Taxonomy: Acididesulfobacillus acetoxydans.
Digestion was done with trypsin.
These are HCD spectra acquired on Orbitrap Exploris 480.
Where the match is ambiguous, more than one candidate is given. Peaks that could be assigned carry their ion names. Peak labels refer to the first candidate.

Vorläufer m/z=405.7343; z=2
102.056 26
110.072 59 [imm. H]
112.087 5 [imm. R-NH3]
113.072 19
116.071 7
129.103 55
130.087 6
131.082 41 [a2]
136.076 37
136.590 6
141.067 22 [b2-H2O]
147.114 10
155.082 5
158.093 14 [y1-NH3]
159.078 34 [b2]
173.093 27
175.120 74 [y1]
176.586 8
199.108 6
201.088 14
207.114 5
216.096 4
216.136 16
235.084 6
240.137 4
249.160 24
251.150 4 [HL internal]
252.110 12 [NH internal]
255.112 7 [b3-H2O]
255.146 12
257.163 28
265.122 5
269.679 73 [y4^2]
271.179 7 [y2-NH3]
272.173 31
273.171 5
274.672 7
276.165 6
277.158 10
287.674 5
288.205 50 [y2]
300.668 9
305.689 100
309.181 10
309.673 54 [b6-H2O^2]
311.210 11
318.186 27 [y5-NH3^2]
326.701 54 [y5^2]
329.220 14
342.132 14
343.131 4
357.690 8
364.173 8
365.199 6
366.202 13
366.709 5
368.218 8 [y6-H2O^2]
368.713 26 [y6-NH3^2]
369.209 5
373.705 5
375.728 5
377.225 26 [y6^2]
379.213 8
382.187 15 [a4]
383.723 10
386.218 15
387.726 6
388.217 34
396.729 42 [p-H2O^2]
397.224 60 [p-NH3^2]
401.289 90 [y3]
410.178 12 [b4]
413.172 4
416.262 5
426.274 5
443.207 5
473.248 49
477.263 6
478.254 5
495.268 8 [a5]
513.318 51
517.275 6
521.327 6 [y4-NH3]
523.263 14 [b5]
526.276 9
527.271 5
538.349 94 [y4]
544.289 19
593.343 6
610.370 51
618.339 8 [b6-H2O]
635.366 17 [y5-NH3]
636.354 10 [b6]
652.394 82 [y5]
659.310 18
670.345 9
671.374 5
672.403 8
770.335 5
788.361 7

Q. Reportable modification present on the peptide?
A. No.

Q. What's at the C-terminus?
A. Arginine, R.

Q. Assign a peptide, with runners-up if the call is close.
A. GTNHLLR
ID confidence: 0.99
Likely also present: SKLPEDASNPR (3+), giving 216.136 [b2], 272.173 [y2], 329.220 [b3], 386.218 [y3], 426.274 [b4], 473.248 [y4], 544.289 [y5], 670.345 [b6], 788.361 [y7]